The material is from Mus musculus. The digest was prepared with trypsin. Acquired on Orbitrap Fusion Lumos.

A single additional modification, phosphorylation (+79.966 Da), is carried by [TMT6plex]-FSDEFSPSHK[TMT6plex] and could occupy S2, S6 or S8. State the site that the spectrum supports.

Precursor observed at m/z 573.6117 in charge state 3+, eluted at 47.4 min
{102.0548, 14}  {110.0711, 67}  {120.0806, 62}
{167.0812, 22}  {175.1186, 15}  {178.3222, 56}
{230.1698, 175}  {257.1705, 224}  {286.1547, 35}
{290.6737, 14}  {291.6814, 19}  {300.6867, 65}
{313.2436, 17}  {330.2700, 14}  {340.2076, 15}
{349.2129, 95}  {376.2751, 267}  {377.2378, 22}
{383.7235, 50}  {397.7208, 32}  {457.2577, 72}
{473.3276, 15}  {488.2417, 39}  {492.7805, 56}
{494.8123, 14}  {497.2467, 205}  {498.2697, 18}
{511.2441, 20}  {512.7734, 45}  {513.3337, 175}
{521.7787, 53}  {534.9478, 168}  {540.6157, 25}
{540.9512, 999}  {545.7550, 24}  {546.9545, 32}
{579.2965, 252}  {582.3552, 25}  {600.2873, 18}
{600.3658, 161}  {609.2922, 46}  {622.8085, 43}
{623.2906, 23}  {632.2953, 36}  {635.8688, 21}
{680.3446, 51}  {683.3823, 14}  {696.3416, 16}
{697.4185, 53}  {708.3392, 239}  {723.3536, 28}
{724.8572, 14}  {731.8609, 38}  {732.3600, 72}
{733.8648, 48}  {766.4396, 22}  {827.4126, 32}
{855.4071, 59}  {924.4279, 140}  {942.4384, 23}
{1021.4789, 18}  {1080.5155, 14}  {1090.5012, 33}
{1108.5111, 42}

S6 is the site: [TMT6plex]-FSDEFS[Phospho]PSHK[TMT6plex]. Checked against y3++ at 300.6867, y4++ at 349.2129 and y3 at 600.3658: S6 fits, no fit for S8. Putting the modification on S6 matches b4 at 708.3392 and b5 at 855.4071; putting it on S2 does not.

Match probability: 99%
Fragment annotation: 540.9512: prec-H3PO4+++, 376.2751: y1, 579.2965: b3, 708.3392: b4, 257.1705: y2++, 230.1698: cleaved tag, 513.3337: y2, 600.3658: y3, 924.4279: b6-H3PO4, 349.2129: y4++, 457.2577: y6-H3PO4++, 110.0711: imm(H), 300.6867: y3++, 120.0806: imm(F), 855.4071: b5, 521.7787: y7-H3PO4++, 697.4185: y4, 680.3446: a4, 383.7235: y5-H3PO4++, 622.8085: y9-H3PO4++, 1108.5111: b8-H3PO4, 827.4126: a5, 582.3552: y3-H2O, 623.2906: b9-H3PO4++, 766.4396: y5-H3PO4, 377.2378: b1, 291.6814: y3-H2O++, 1021.4789: b7-H3PO4, 340.2076: y4-H2O++, 102.0548: imm(E)